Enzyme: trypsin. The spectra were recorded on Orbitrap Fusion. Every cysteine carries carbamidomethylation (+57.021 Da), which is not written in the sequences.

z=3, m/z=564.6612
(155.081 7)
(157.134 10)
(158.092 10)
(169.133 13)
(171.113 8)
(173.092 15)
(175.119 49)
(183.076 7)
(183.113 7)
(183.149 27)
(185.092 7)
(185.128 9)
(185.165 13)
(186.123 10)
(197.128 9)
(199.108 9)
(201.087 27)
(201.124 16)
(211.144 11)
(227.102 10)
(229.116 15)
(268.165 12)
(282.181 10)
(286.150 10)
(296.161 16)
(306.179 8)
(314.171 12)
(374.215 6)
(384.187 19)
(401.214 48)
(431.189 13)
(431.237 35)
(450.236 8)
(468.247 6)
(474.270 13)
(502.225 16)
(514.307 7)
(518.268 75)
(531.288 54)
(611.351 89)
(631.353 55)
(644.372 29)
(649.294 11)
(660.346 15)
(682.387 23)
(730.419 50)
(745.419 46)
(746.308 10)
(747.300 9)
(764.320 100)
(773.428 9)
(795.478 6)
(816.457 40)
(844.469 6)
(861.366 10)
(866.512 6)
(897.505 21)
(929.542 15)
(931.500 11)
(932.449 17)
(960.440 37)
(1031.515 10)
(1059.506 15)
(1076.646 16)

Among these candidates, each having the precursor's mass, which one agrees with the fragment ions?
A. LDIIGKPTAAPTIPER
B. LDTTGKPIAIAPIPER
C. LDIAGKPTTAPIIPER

B fits best. Matched b and y ions by option: 4 for A, 10 for B and 6 for C.

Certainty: 99%
Ions assigned:
175.119,y1
401.214,y3
611.351,y5
306.179,y5²⁺
682.387,y6
795.478,y7
866.512,y8
1076.646,y10
229.116,b2
897.505,b9
158.092,y1-NH3
286.150,y2-H2O
384.187,y3-NH3
201.124,a2
282.181,int. PIA
Another precursor seems to contribute: RESEFDPVVISGAGAR, 3+, precursor 563.96. Ions: y4 374.215, y5 431.237, b4 502.225, y6 518.268, y7 631.353, b5 649.294, y8 730.419, b6 764.320, b8 960.440, b9 1059.506